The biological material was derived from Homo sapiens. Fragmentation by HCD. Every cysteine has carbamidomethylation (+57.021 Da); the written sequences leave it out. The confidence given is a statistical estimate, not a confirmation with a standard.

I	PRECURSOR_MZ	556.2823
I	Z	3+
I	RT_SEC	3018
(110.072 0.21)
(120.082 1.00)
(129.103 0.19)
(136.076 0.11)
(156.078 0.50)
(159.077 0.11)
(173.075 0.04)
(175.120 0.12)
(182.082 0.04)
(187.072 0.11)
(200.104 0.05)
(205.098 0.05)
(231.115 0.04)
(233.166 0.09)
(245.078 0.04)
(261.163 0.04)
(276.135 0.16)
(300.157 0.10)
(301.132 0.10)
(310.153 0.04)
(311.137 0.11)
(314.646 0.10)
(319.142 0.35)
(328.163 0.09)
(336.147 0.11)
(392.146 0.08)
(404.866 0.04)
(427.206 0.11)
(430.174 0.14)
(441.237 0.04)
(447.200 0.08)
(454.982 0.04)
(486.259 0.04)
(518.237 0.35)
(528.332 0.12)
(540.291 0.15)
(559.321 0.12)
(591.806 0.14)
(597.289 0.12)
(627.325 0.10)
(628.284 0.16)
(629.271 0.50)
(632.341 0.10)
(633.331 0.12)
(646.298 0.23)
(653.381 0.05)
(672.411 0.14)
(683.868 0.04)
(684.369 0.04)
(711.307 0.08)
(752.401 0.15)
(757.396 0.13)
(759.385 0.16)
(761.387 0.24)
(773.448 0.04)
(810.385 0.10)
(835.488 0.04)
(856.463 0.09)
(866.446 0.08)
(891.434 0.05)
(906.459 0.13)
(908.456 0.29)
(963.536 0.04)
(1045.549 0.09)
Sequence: IKDEFQFLQAQYH
Match confidence: high
Modifications: none
Calculated mass: 1665.8151 Da
Bond coverage: 9 of 12
Organism: Homo sapiens
Precursor neutral mass: 1665.825 Da
Order not fixed by the main ion series: I1-E4
Peak identities: y1+ at 156.08; y2+ at 319.14; y3+ at 447.20; y4+ at 518.24; y5+ at 646.30; y6+ at 759.39; y7+ at 906.46; b4+ at 486.26; b5+ at 633.33; b6+ at 761.39; b7+ at 908.46; y2-H2O+ at 301.13; y3-NH3+ at 430.17; y5-NH3+ at 629.27; b7-NH3+ at 891.43; int QA at 200.10; int FL-CO at 233.17; int DE at 245.08; int FL at 261.16; int FQ at 276.14; int QAQ at 328.16; int DEF at 392.15; imm H at 110.07; imm F at 120.08; imm Y at 136.08